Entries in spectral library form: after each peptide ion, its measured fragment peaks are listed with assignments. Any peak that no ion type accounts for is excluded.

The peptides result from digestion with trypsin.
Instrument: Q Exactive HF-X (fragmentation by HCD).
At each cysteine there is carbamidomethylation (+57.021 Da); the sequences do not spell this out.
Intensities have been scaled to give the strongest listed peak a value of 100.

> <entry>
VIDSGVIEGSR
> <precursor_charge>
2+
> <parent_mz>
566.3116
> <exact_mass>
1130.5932
|m/z (Th)|I|Annotation|
|---|---|---|
|185.168|100|a2|
|919.461|97|y9|
|804.432|27|y8|
|213.163|27|b2|
|561.307|22|y5|
|717.401|16|y7|
|319.177|12|y3|
|187.074|11|internal-EG|
|448.222|10|y4|
|660.377|9|y6|
|175.122|9|y1|
|328.191|9|b3|
|359.163|6|internal-DSGV|
|1032.547|6|y10|
|901.450|6|y9-H2O|
|159.079|6|internal-EG-CO|
|226.121|5|internal-SGV-H2O|
|102.057|5|imm E|
|244.134|5|internal-SGV|
Certainty: confident, 99%

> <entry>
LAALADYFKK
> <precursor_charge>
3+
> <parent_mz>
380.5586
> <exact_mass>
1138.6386
|m/z (Th)|I|Annotation|
|---|---|---|
|157.136|100|a2|
|771.413|60|y6|
|185.131|50|b2|
|120.083|46|imm F|
|136.078|29|imm Y|
|129.104|27|y1-H2O|
|585.351|22|y4|
|884.493|19|y7|
|700.372|19|y5|
|256.168|15|b3|
|442.752|15|y7²⁺|
|147.115|15|y1|
|275.211|13|y2|
|478.271|12|y8²⁺|
|350.139|9|internal-ADY|
|422.281|6|y3|
|130.088|6|y1-NH3|
|513.788|6|y9²⁺|
Certainty: confident, 99%

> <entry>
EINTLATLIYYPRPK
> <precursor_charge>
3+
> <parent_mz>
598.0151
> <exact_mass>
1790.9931
|m/z (Th)|I|Annotation|
|---|---|---|
|823.458|100|y6|
|215.142|91|a2|
|497.327|67|y4|
|136.078|50|imm Y|
|936.543|46|y7|
|660.392|42|y5|
|268.169|19|internal-TLA-H2O|
|611.364|19|y10²⁺|
|225.127|17|b2-H2O|
|339.170|16|b3-H2O|
|1049.627|15|y8|
|286.181|15|internal-TLA|
|440.217|15|b4-H2O|
|1150.680|14|y9|
|1221.720|13|y10|
|243.137|11|b2|
|775.454|10|y13²⁺|
|399.268|10|internal-LATL|
|129.104|10|y1-H2O|
|575.846|10|y9²⁺|
|667.909|9|y11²⁺|
|329.187|8|a3|
|249.165|8|y4²⁺|
|718.423|8|y12²⁺|
|412.230|7|y6²⁺|
|147.115|7|y1|
Certainty: confident, 99%